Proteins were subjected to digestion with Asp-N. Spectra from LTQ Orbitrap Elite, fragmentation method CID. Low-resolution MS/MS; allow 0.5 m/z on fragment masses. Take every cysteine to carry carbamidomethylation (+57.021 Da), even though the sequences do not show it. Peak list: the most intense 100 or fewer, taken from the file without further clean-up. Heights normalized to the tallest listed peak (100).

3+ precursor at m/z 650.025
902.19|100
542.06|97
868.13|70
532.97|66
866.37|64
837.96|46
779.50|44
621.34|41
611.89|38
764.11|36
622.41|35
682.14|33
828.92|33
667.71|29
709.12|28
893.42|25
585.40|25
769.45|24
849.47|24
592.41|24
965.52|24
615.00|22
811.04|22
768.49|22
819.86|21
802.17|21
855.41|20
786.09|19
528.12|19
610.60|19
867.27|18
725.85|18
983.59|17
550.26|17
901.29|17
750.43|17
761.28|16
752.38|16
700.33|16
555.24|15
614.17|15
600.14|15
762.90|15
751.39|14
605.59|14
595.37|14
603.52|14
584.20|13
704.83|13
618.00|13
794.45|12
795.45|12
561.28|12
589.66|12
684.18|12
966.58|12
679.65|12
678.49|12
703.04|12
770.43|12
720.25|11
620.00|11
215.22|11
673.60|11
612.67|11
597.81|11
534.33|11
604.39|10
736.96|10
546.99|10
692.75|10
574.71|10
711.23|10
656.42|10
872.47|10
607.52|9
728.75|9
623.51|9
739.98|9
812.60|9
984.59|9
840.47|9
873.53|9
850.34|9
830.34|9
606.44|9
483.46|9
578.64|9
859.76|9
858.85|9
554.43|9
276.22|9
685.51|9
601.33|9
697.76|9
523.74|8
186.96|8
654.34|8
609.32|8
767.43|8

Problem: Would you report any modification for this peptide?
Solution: No, none.

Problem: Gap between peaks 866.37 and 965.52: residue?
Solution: Observed difference: 99.15. Matching residue: valine (V). Residue mass: 99.07.

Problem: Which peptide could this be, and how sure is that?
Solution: DVLARVNSKVSTQKFQQ
Conf.: 99%
Competing matches: nothing close

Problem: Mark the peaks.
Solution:
m/z 550.26: y(4)
m/z 678.49: y(5)
m/z 779.50: y(6)
m/z 866.37: y(7)
m/z 965.52: y(8)
m/z 811.04: y(14)++
m/z 611.89: y(16)+++
m/z 215.22: b(2)
m/z 555.24: b(5)
m/z 654.34: b(6)
m/z 768.49: b(7)
m/z 855.41: b(8)
m/z 983.59: b(9)
m/z 542.06: b(10)++
m/z 585.40: b(11)++
m/z 764.11: b(14)++
m/z 837.96: b(15)++
m/z 532.97: b(10)-H2O++
m/z 483.46: y(8)++ or b(9)-H2O++
m/z 867.27: y(7) 13C
m/z 966.58: y(8) 13C
m/z 984.59: b(9) 13C

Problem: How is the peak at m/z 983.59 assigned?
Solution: m/z 983.59 = b(9); the first 9 residues (DVLARVNSK), charge 1+.

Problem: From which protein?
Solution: ATP synthase subunit 4, mitochondrial (atp4, O94373), residues 211 to 227.

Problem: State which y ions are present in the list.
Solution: y4, y5, y6, y7, y8, y14 and y16.

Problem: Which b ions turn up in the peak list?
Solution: b2, b5, b6, b7, b8, b9, b10, b11, b14 and b15.